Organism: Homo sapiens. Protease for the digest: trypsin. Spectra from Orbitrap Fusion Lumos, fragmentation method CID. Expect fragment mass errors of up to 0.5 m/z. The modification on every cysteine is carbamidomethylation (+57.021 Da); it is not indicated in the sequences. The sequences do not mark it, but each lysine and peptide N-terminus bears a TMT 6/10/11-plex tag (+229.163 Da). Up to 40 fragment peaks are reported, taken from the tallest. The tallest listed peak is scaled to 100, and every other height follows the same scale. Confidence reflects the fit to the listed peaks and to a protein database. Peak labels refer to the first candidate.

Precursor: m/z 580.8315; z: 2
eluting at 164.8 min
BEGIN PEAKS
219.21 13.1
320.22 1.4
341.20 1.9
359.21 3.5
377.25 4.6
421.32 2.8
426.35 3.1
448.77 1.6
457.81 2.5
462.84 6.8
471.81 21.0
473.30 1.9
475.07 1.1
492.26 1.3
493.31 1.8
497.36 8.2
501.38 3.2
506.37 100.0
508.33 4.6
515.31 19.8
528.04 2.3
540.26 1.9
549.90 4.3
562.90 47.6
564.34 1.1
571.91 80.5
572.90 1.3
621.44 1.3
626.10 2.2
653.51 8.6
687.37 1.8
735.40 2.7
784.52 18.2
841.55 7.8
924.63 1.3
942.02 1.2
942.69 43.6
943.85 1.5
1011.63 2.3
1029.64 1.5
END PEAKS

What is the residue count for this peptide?
Length: 9 residues.

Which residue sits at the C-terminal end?
It is leucine or isoleucine (L/I).

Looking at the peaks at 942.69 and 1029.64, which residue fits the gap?
Subtraction gives 86.95, which matches the residue mass of serine (S) (87.03).

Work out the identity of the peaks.
y2 at 219.21, y3 at 320.22, y4-H2O at 359.21, y4 at 377.25, b2 at 426.35, y5 at 508.33, prec-H2O(2+) at 571.91, b4 at 653.51, y7 at 735.40, b5 at 784.52, b6 at 841.55, b7 at 942.69, b7 isotope at 943.85, b8-H2O at 1011.63, b8 at 1029.64

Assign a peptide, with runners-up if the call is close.
1) PVNLMGTSL (confidence 99%)

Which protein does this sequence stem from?
CDK5 regulatory subunit-associated protein 3 (CDK5RAP3, Q96JB5), residues 498 to 506.

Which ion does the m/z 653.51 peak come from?
The signal at m/z 653.51 is annotated b4: the first 4 residues (PVNL), charge 1+.

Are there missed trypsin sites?
No.